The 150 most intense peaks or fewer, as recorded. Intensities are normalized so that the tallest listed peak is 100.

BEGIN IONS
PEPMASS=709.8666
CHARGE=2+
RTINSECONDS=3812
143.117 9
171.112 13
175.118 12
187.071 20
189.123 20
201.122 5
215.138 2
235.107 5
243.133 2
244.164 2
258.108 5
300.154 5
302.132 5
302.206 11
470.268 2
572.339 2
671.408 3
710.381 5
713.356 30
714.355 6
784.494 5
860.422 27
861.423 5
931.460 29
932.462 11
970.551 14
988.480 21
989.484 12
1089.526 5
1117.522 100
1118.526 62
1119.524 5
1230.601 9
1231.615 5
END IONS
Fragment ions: {"1117.522": "b11", "1118.526": "b11 M+1", "713.356": "b7", "931.460": "b9", "860.422": "b8", "988.480": "b10", "189.123": "y2", "187.071": "int. GE", "171.112": "y2-H2O", "989.484": "b10 M+1", "302.206": "y3", "932.462": "b9 M+1", "1230.601": "b12", "714.355": "b7 M+1", "1089.526": "a11", "300.154": "int. GEL", "861.423": "b8 M+1", "1119.524": "b11 M+2", "258.108": "int. EAG", "215.138": "int. LE-CO", "243.133": "int. LE", "470.268": "b4"}
Matches:
1) ARLEAGDFAGELGL, 0.99
Molecular formula: C62H99N17O21; Calculated mass: 1417.7201 Da; Matched intensity: 85%; Cleavages seen: 7 of 13; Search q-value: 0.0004

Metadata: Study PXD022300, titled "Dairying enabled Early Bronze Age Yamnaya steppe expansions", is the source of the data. Calculus decalcified in EDTA; proteins digested with trypsin by filter-aided sample preparation or SP3; C18 StageTip cleanup; nanoLC-MS/MS on a C18 HSS T3 column, data-dependent HCD on a Q Exactive HF or a Q Exactive. Experimental condition: organism: Homo sapiens; material: dental calculus (ancient). The sample was digested using trypsin. The mass spectrometer used for acquisition was Q Exactive HF.